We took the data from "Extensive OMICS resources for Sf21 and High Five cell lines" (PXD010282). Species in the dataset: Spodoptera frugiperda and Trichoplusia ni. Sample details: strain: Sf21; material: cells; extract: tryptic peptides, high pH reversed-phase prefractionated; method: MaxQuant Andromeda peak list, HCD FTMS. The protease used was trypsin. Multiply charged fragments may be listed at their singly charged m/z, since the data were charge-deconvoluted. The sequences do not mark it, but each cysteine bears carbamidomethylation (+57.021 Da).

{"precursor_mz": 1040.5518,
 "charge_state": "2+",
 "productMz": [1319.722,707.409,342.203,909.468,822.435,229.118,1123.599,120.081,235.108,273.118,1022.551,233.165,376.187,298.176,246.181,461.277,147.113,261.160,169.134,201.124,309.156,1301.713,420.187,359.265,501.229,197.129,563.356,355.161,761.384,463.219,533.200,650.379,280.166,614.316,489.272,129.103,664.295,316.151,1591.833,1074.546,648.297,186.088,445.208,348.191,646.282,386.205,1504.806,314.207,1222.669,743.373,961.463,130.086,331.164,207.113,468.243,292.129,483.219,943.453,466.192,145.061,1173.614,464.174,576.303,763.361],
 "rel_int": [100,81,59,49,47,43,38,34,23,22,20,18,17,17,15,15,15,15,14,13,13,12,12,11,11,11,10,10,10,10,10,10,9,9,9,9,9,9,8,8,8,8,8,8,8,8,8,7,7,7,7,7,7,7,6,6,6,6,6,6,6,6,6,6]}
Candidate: LDLFSGQPVTLSN[Deamidated]GSGFIVK
Match confidence: very strong, 99%
PTMs: deamidation on N13
Precursor mass error: +0.1 ppm
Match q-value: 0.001
Observed mass: 2079.089 Da
What each peak is: 120.081 -> F immonium, 129.103 -> y1-H2O, 130.086 -> y1-NH3, 145.061 -> internal SG, 147.113 -> y1, 169.134 -> internal PV-CO, 186.088 -> internal GQ, 197.129 -> internal PV, 201.124 -> a2, 207.113 -> internal FS-CO, 229.118 -> b2, 233.165 -> internal LF-CO, 235.108 -> internal FS, 246.181 -> y2, 261.160 -> internal LF, 273.118 -> internal SGQ, 280.166 -> internal PVT-H2O, 292.129 -> internal FSG, 298.176 -> internal PVT, 314.207 -> a3, 316.151 -> internal LSN[Deamidated], 342.203 -> b3, 348.191 -> internal LFS, 359.265 -> y3, 376.187 -> internal DLF, 420.187 -> internal FSGQ, 461.277 -> a4, 463.219 -> internal DLFS, 489.272 -> b4, 563.356 -> y5, 576.303 -> b5, 707.409 -> y7, 743.373 -> b7-H2O, 761.384 -> b7, 822.435 -> y8, 909.468 -> y9, 1022.551 -> y10, 1123.599 -> y11, 1222.669 -> y12, 1301.713 -> y13-H2O, 1319.722 -> y13, 1504.806 -> y15, 1591.833 -> y16